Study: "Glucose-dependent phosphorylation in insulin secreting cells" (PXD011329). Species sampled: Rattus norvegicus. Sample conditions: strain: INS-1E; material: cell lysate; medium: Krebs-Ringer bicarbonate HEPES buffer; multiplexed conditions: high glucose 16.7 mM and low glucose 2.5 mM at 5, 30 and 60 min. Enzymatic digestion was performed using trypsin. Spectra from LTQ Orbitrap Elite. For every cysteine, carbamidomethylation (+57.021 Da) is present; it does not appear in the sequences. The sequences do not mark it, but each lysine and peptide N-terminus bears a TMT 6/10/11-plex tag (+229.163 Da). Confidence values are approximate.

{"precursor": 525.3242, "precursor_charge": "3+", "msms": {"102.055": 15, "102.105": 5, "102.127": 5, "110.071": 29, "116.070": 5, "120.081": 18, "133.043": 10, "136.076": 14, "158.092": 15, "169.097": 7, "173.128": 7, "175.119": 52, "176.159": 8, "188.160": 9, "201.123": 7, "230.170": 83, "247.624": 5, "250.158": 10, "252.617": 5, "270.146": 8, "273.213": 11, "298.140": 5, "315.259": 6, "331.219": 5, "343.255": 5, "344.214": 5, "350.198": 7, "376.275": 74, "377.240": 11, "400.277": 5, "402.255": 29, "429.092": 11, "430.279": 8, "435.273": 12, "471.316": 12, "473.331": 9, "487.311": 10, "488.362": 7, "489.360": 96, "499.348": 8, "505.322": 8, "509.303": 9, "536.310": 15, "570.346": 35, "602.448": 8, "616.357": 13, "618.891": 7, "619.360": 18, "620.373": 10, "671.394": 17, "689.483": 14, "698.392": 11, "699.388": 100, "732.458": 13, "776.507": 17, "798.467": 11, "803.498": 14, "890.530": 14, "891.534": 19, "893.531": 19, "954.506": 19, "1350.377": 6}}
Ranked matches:
  TAPAEVSSIIK [near certain, 99%]
Elemental formula: C65[13C]8H126N14[15N]2O21 | Precursor error: +1.0 ppm | Bonds covered: 9 of 10 | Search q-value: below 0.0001 | Order taken from the database: P3-A4
What each peak is:
699.388  b5
489.360  y2
230.170  whole tag
376.275  y1
570.346  b4
402.255  b2
954.506  b8-H2O
776.507  y5
671.394  a5
102.055  immonium E
689.483  y4
471.316  a3
798.467  b6
602.448  y3
331.219  b1
298.140  PAE internal